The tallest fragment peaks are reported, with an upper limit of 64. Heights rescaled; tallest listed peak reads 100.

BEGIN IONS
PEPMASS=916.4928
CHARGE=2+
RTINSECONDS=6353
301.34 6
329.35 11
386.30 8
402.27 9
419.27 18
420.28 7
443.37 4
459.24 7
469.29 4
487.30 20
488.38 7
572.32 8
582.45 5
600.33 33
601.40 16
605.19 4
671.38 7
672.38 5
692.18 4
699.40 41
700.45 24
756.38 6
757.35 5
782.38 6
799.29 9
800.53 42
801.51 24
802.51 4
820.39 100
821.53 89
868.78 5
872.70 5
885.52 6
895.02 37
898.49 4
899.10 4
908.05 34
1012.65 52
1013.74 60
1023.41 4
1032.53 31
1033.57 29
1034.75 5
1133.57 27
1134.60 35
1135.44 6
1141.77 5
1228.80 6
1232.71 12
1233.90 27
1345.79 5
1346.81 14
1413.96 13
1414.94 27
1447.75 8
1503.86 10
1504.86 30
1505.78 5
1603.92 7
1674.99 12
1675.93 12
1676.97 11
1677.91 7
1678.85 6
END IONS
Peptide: (tmt)-VGTLVTPDGASGEPFR
Probability: 0.99
Other possibilities: n/a
Molecular formula: C78[13C]4H131N20[15N]O26; Calculated monoisotopic mass: 1830.9679 Da; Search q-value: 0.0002; Source protein: GPI mannosyltransferase I (PAPYR_3436, A0ABQ8UMK2); Protein's organism: Paratrimastix pyriformis; Observed mass: 1830.971 Da
Matched peaks: 419.27 = y3 | 605.19 = y5 | 820.39 = y8 | 1032.53 = y10 | 1133.57 = y11 | 1232.71 = y12 | 1345.79 = y13 | 1503.86 = y15 | 329.35 = b1 | 386.30 = b2 | 487.30 = b3 | 600.33 = b4 | 699.40 = b5 | 800.53 = b6 | 1012.65 = b8 | 1413.96 = b13 | 402.27 = y3-17 | 469.29 = b3-18 | 582.45 = b4-18 | 782.38 = b6-18 | 301.34 = a1 | 572.32 = a4 | 671.38 = a5 | 420.28 = y3 iso1 | 488.38 = b3 iso1 | 601.40 = b4 iso1 | 700.45 = b5 iso1 | 801.51 = b6 iso1

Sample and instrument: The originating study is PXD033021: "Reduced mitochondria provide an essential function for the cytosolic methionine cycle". The sample originates from Paratrimastix pyriformis. The sample: material: cells; tmt channels: differential centrifugation subcellular fractions (LOPIT). The proteins were cleaved with trypsin. Which instrument and fragmentation? Orbitrap Fusion and CID. Fragments were measured at unit resolution, so match them within 0.5 m/z.